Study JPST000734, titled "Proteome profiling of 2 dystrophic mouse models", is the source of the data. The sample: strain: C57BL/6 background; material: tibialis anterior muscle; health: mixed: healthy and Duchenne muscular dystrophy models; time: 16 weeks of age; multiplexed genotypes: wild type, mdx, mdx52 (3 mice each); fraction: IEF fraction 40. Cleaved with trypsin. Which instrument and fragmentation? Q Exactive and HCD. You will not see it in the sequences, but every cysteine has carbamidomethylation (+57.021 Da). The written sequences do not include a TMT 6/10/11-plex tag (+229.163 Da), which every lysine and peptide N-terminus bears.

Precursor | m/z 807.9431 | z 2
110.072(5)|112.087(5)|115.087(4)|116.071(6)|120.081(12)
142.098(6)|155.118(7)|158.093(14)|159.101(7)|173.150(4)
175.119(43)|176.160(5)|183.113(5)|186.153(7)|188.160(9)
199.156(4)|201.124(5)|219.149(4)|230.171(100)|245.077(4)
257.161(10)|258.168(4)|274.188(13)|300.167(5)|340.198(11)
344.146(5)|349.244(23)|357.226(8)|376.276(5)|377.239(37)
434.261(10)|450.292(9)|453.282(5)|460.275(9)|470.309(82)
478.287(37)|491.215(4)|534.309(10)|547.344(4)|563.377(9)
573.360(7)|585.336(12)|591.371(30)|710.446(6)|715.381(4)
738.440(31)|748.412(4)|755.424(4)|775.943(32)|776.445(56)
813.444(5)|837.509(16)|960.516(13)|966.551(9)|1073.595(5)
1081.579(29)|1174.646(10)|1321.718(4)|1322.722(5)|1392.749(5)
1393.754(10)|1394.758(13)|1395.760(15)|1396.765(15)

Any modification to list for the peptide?
Yes, the peptide has oxidation on M9.

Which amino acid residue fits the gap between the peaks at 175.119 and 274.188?
The two peaks differ by 99.069; this matches valine (V), residue mass 99.068.

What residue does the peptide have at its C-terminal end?
R, arginine.

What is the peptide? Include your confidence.
FTIFVEDIM(+15.99)VR - near certain

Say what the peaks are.
112.087 = imm. R-NH3 | 120.081 = imm. F | 158.093 = y1-NH3 | 175.119 = y1 | 230.171 = whole tag | 257.161 = y2-NH3 | 274.188 = y2 | 344.146 = VED internal | 349.244 = a1 | 357.226 = y3-CH4SO | 377.239 = b1 | 450.292 = a2 | 460.275 = b2-H2O | 470.309 = y4-CH4SO | 478.287 = b2 | 491.215 = FVED internal | 534.309 = y4 | 563.377 = a3 | 573.360 = b3-H2O | 585.336 = y5-CH4SO | 591.371 = b3 | 710.446 = a4 | 738.440 = b4 | 775.943 = parent-CH4SO²⁺ | 776.445 = parent-CH4SO²⁺ iso1 | 813.444 = y7-CH4SO | 837.509 = b5 | 960.516 = y8-CH4SO | 966.551 = b6 | 1073.595 = y9-CH4SO | 1081.579 = b7 | 1174.646 = y10-CH4SO

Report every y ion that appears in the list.
y1, y2 and y4.

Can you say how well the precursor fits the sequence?
The computed m/z is 807.9418; the error is therefore +1.6 ppm.